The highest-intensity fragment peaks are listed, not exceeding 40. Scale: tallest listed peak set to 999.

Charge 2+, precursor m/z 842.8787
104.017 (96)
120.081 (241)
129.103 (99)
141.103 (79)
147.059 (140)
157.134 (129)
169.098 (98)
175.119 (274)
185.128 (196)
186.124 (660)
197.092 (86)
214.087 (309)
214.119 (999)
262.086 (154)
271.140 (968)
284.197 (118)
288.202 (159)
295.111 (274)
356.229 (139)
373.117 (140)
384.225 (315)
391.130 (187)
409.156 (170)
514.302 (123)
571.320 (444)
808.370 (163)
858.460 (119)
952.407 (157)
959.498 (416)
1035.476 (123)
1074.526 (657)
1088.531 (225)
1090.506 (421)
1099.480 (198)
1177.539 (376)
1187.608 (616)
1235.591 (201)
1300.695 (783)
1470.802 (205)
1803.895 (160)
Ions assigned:
* 175.119 = y1+
* 808.370 = y6+
* 1090.506 = y9+
* 1177.539 = y10+
* 295.111 = b2+
* 409.156 = b3+
* 120.081 = F immonium
Assignment: FM(ox)NVSPANPGW(diox)FNR
Match confidence: very low, 35%
Also possible: something else, medium, 65%
Precursor neutral mass: 1683.743 Da

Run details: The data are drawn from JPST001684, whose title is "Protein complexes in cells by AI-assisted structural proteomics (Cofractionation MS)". The sample material stems from Bacillus subtilis subsp. subtilis str. 168. Recorded for this sample: strain: 168. Cleaved with trypsin. Spectrometer: Q Exactive.